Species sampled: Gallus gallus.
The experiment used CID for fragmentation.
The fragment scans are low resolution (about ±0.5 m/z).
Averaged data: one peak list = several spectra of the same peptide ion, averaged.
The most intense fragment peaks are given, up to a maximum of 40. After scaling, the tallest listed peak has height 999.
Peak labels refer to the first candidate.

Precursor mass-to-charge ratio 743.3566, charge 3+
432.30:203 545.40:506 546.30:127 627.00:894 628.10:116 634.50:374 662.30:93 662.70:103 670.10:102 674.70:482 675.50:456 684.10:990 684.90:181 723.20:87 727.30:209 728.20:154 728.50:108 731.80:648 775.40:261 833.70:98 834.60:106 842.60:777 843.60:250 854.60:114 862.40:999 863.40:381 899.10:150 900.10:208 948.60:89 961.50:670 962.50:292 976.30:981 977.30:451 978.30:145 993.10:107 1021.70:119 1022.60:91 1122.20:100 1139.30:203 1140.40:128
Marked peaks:
y_4: 432.30
y_7: 775.40
y_8: 862.40
y_9: 961.50
y_11++: 627.00
y_15++: 900.10
y_16++: 993.10
y_17++: 1021.70
b_7: 976.30
b_8: 1139.30
b_9++: 634.50
b_11++: 727.30
b_14++: 899.10
b_15++: 948.60
y_5 or y_10++: 545.40
b_10++ or y_12++: 684.10
y_14++ or b_13++: 842.60
y_8 isotope: 863.40
y_9 isotope: 962.50
b_7 isotope: 977.30
b_8 isotope: 1140.40
Candidate peptides:
- WGWDC(+57.02)RDYKVSTELVTGR [99%]
Modifications: carbamidomethylation on C5; Elemental formula: C98H146N28O30S; Explained intensity: 72%